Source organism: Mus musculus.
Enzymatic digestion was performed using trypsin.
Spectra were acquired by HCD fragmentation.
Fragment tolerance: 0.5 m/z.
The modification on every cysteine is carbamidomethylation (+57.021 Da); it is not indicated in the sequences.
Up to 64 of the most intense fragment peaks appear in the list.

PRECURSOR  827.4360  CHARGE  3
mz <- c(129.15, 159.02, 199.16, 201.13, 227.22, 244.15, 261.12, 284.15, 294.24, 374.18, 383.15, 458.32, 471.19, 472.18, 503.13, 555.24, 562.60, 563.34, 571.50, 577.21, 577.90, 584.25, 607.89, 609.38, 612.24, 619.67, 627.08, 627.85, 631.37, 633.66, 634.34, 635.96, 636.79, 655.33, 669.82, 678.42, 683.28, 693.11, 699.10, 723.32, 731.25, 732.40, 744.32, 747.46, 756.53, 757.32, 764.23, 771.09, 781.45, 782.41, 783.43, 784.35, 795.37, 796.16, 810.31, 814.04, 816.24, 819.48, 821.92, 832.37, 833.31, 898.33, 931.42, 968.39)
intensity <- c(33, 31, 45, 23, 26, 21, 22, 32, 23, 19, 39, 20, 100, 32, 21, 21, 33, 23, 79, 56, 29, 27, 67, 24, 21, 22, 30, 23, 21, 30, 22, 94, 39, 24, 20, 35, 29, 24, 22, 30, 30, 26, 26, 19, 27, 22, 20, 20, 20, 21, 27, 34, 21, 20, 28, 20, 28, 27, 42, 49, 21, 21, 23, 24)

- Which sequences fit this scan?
  ILM[+15.9949]EFNKM[+15.9949]NLPGEVTFLPLNK
Match confidence: 99%

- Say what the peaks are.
  129.15 (y1-H2O); 199.16 (a2); 227.22 (b2); 261.12 (y2); 374.18 (y3 or b3); 471.19 (y4); 472.18 (y4 13C); 503.13 (b4); 577.21 (b9^2); 584.25 (y5); 607.89 (y11^2); 633.66 (b10^2); 731.25 (y6); 764.23 (b6); 795.37 (y14^2); 832.37 (y7); 833.31 (y7 13C); 931.42 (y8)

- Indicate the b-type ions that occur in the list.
  b2, b4, b6, b9 and b10.